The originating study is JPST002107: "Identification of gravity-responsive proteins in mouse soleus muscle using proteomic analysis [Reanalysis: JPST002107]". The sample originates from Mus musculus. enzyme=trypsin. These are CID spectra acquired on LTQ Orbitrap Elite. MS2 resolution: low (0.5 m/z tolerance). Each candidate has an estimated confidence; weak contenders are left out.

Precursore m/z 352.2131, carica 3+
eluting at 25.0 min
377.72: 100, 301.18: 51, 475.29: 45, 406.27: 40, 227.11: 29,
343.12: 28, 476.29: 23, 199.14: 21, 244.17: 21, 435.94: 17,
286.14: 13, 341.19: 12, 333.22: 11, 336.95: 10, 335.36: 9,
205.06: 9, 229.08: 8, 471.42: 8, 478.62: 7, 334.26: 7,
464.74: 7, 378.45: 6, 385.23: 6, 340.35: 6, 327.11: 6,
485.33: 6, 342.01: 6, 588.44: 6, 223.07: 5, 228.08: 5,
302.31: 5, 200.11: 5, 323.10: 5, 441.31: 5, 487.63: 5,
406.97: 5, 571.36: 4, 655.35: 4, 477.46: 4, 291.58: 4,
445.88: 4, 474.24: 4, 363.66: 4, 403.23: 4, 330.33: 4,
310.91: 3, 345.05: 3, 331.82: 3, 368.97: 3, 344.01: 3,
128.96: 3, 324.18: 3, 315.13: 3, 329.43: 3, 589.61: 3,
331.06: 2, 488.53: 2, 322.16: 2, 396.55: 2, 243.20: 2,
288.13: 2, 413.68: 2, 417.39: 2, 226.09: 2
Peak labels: 244.17 is y(2) +PK, 315.13 is y(3) +A, 229.08 is y(5)²⁺ +AA, 286.14 is y(6)²⁺ +L, 485.33 is b(4), 335.36 is b(6)²⁺ +LA, 406.27 is b(8)²⁺ +AA, 227.11 is y(2)-NH3, 341.19 is y(7)-H2O²⁺
Call: (carb)-AKLELAAAPK (confidence 75%)
Precursor neutral mass: 1053.617 Da